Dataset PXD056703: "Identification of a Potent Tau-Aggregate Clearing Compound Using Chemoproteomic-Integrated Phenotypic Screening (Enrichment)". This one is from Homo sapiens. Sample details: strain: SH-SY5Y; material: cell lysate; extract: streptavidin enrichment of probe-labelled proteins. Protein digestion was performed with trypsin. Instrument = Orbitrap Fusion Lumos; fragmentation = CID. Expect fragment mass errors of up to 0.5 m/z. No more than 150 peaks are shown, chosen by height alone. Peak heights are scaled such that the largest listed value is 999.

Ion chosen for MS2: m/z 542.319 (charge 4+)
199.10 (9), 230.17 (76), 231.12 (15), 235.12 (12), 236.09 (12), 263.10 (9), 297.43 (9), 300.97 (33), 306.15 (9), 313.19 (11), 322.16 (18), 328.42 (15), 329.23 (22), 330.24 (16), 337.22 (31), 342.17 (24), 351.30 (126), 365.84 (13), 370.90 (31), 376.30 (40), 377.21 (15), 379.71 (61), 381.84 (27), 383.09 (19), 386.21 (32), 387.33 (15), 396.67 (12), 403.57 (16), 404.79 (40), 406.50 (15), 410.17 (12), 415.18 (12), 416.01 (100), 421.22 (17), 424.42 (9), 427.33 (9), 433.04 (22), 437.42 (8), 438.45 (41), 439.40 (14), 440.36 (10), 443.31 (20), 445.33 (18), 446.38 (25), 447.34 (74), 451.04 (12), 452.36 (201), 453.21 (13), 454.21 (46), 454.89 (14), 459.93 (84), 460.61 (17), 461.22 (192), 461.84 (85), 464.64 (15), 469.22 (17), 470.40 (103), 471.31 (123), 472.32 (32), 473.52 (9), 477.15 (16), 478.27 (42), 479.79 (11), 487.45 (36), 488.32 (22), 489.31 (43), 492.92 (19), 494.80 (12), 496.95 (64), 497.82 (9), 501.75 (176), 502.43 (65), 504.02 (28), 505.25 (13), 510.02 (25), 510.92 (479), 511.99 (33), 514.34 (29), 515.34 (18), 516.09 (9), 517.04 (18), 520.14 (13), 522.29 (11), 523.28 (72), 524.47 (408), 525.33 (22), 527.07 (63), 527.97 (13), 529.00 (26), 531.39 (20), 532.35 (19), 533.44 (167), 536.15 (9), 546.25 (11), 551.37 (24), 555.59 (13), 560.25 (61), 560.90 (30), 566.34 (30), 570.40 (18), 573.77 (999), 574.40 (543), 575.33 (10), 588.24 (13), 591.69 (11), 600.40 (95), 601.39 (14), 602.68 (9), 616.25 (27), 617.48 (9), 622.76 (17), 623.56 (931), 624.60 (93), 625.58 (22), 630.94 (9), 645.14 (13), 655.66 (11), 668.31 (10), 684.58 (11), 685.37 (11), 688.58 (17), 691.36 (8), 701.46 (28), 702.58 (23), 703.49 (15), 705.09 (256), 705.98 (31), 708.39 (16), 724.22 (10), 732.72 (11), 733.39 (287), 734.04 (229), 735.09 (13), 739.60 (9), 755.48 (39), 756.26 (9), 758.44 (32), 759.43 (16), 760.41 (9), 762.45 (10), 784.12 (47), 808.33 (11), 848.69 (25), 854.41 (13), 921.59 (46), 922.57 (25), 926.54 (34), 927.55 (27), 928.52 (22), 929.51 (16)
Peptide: LK(tmt)ETGYVVERPSTTK(tmt)
Chance of being right: 99%
Calculated monoisotopic mass: 2165.2462 Da
Share of listed intensity explained: 54%
From protein: Bcl-2-associated transcription factor 1 (BCLAF1, Q9NYF8)
Position in protein: 461-475
Stretches of unproven order: L1-K2, R10-T14
Fragment annotation: 351.30: b4++, 376.30: y1, 416.01: y9+++, 459.93: y6++, 461.22: b6++, 470.40: y10+++, 471.31: b2, 472.32: b2 isotope, 501.75: b7-H2O++ or b11+++, 510.92: b7++, 524.47: y7++, 573.77: y8++, 600.40: b3, 601.39: b3 isotope, 623.56: y9++, 701.46: b4, 705.09: y10++, 733.39: y11++, 758.44: b5, 759.43: b5 isotope, 784.12: y12++, 921.59: b6, 922.57: b6 isotope